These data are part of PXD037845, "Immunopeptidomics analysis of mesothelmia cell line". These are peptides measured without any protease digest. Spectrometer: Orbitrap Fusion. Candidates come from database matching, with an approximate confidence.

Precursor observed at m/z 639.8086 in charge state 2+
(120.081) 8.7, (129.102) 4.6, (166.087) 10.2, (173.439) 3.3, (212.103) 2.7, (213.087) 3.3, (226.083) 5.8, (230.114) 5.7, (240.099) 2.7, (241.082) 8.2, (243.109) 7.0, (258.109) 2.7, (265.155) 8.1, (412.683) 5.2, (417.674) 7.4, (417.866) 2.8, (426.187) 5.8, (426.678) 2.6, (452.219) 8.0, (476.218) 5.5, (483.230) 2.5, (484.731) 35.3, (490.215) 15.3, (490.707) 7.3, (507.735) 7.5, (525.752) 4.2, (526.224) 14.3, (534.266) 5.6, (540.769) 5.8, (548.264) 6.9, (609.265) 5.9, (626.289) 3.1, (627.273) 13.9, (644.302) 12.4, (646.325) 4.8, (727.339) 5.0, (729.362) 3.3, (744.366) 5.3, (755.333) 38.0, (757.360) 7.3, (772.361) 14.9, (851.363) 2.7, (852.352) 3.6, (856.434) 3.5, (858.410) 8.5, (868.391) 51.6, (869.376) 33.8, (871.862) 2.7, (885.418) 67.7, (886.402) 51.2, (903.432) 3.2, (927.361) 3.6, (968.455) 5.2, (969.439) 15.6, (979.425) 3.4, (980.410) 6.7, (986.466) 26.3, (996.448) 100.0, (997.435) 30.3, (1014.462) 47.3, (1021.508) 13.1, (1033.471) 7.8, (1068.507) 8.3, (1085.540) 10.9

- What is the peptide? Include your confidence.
  QEERTQNQVF
Estimated probability: 99%
Lower-ranked matches: none close

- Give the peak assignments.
  996.448 (b8-H2O); 868.391 (b7-H2O); 886.402 (b7); 1014.462 (b8); 755.333 (b6-NH3); 869.376 (b7-NH3); 997.435 (b8-NH3); 986.466 (a8); 772.361 (b6); 526.224 (b4-NH3); 627.273 (b5-NH3); 1021.508 (y8); 644.302 (b5); 166.087 (y1); 120.081 (immonium F); 858.410 (a7); 241.082 (b2-NH3); 265.155 (y2); 507.735 (b8++); 243.109 (QN internal); 548.264 (b9-H2O++); 230.114 (a2); 744.366 (a6); 626.289 (b5-H2O); 240.099 (b2-H2O); 258.109 (b2)

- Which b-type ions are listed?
  b2, b5, b6, b7 and b8.

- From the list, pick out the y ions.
  y1, y2 and y8.

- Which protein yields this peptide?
  Calcium-binding and coiled-coil domain-containing protein 1 (CALCOCO1, Q9P1Z2), residues 441 to 450.

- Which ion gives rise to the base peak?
  The m/z 996.448 peak is b8-H2O, meaning the first 8 residues (QEERTQNQ), charge 1+ after loss of water.